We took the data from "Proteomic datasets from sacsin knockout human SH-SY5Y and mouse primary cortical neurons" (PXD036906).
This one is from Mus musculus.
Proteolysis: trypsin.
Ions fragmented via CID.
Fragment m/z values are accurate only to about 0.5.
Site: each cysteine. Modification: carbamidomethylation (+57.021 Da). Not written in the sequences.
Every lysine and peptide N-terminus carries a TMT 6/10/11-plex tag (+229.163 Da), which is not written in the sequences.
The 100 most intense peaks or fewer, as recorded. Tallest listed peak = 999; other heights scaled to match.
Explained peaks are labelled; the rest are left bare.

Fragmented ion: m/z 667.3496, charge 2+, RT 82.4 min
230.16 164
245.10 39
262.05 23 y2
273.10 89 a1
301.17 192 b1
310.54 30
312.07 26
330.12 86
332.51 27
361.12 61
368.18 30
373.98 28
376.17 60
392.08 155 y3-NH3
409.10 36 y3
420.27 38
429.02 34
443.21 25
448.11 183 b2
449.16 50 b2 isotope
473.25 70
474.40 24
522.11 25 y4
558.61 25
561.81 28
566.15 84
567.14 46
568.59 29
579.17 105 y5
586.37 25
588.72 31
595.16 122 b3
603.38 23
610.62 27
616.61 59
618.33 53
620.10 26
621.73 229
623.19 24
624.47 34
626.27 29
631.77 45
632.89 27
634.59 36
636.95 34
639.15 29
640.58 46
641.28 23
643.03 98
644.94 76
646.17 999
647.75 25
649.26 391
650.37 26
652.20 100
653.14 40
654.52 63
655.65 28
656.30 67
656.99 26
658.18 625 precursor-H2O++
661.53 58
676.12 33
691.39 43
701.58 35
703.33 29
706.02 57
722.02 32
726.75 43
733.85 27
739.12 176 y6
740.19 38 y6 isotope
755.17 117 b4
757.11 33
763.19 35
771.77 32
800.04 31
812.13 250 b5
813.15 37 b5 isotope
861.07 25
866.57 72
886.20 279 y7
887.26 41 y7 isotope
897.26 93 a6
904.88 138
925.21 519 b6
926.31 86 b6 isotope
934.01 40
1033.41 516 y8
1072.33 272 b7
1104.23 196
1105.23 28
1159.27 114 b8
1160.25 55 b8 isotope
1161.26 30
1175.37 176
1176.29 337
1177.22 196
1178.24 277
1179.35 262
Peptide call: AFFCGIFSR, 0.99
Chemical formula: C60[13C]4H93N14[15N]O14S
Monoisotopic mass: 1332.6852 Da
Matched intensity: 41%
Bond coverage: 8 of 8
Neutral mass: 1332.685 Da